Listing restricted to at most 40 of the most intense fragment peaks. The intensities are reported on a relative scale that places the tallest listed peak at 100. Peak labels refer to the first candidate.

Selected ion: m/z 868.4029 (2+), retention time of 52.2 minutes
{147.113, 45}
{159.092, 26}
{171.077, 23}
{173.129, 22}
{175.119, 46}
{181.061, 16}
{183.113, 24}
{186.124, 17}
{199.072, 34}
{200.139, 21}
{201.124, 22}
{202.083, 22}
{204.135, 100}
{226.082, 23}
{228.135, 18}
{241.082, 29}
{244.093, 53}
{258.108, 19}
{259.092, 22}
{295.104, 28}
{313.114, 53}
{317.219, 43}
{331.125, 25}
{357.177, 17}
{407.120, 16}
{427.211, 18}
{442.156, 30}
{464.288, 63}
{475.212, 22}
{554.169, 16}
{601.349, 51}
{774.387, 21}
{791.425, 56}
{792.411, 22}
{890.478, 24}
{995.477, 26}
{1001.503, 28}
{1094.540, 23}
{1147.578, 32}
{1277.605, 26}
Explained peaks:
147.113 y1
204.135 y2
317.219 y3
464.288 y4
601.349 y5
791.425 y6
890.478 y7
1147.578 y9
331.125 b3
186.124 y2-H2O
774.387 y6-NH3
199.072 b2-H2O
313.114 b3-H2O
442.156 b4-H2O
200.139 internal-QV-CO
202.083 internal-SN
226.082 internal-NE-H2O
228.135 internal-QV
241.082 internal-EE-H2O
244.093 internal-NE
258.108 internal-EQ
259.092 internal-EE
357.177 internal-EQV
427.211 internal-VW(kyn)H
475.212 internal-W(kyn)HF
159.092 immonium W
What it could be:
1) ESNEEEQVW(kyn)HFLGK (confidence 90%)
Chemical formula: C76H110N20O27
Error: +3.6 ppm
Backbone bonds with an ion: 9 of 13
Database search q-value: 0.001
From protein: Inorganic pyrophosphatase 2, mitochondrial (PPA2, Q9H2U2)
Species: Homo sapiens
Observed mass: 1734.791 Da
Stretches of unproven order: E1-N3, E6-Q7

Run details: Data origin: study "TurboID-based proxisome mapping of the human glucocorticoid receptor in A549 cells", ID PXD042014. The biological source of the sample is Homo sapiens. Doxycycline-induced TurboID-GR A549 cells biotin-labelled 2 h with ligand; RIPA lysis, streptavidin sepharose pull-down, on-bead trypsin digestion, C18 cleanup; nanoLC (Aurora C18, 90 min) Q Exactive HF, DDA top-12, label-free. Sample conditions: strain: A549; material: cells; extract: streptavidin pull-down of biotinylated proteins. Enzymatic digestion was performed using trypsin. Precursors were fragmented using HCD; instrument: Q Exactive HF.